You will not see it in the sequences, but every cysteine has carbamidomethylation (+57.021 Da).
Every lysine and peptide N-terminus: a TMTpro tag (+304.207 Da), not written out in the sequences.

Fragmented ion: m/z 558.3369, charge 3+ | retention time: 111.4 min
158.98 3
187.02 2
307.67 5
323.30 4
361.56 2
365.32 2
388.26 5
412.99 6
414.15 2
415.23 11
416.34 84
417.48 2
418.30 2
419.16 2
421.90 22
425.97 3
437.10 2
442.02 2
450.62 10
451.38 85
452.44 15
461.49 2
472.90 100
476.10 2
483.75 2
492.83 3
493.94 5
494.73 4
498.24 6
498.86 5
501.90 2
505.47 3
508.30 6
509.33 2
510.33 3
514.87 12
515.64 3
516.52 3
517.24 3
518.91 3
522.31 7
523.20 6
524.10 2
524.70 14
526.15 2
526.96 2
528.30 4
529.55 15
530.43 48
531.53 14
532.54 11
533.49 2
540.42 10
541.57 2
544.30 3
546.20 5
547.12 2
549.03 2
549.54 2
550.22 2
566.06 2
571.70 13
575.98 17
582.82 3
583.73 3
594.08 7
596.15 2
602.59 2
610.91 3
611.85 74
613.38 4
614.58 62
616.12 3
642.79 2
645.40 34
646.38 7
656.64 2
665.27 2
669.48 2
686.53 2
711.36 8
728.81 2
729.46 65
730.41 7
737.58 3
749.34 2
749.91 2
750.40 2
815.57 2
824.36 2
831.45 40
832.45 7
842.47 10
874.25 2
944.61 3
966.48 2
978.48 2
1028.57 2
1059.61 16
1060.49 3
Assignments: 451.38 y1 | 614.58 y2 | 729.46 y3 | 842.47 y4 | 421.90 y4 2+ | 1028.57 y5 | 514.87 y5 2+ | 571.70 y6 2+ | 645.40 b3 | 831.45 b4 | 416.34 b4 2+ | 944.61 b5 | 472.90 b5 2+ | 1059.61 b6 | 530.43 b6 2+ | 611.85 b7 2+ | 452.44 y1 isotope | 646.38 b3 isotope | 730.41 y3 isotope | 832.45 b4 isotope | 1060.49 b6 isotope
Leading candidate: NILWLDYK [firm, 99%]
Modifications: only the fixed ones
Chemical formula: C68[13C]14H127N13[15N]4O19
Mass error: +2.6 ppm
Backbone bonds with an ion: 6 of 7
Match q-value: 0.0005
Protein match: Pyruvate kinase PKM (Pkm, P52480)

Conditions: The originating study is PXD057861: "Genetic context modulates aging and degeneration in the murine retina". The sample was prepared from Mus musculus. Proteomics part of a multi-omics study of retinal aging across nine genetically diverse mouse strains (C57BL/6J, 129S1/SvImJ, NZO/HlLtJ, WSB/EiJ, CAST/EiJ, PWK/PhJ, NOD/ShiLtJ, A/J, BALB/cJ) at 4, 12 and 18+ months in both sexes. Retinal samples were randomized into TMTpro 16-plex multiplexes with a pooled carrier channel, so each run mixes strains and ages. The sample: material: retina; mixed conditions: nine mouse strains at 4, 12 and 18 months, both sexes, plus pooled carrier channel. Digestion was done with trypsin. Mass spectrometer Orbitrap Eclipse, fragmentation CID. MS2 resolution: low (0.5 m/z tolerance).